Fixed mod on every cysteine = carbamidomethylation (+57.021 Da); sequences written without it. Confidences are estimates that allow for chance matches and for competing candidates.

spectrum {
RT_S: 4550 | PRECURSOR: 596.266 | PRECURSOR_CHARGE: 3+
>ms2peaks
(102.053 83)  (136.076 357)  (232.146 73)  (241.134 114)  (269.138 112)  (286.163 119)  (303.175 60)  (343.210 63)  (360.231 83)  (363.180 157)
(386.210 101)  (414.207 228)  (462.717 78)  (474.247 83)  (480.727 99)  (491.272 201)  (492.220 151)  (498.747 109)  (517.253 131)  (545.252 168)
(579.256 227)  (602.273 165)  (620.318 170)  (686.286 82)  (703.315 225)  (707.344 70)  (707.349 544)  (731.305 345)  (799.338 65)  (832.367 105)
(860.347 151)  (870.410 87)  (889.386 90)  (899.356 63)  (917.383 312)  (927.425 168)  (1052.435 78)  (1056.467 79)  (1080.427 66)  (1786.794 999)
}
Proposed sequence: REQMGEEGYSEMGRK
Est. probability: 99%
Modified residues: none
Monoisotopic mass: 1785.7774 Da
Intensity explained: 59%
Bond coverage: 10 of 14
Observed mass: 1785.776 Da
Order taken from the database: R1-Q3, G13-K15
Peak identities:
102.053,imm(E)
136.076,imm(Y)
343.210,y3-NH3
360.231,y3
386.210,a3
414.207,b3
474.247,y4-NH3
491.272,y4
517.253,a4
545.252,b4
602.273,b5
620.318,y5
703.315,a6
707.349,y6
731.305,b6
860.347,b7
870.410,y7
899.356,b8-H2O
917.383,b8
927.425,y8
1052.435,a9
1056.467,y9
1080.427,b9

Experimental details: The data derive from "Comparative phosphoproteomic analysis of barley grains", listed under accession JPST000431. The sample: organism: Hordeum vulgare; material: seed embryo; extract: phosphopeptide enrichment (HAMMOC). Cleavage enzyme: trypsin. The data come from TripleTOF 5600.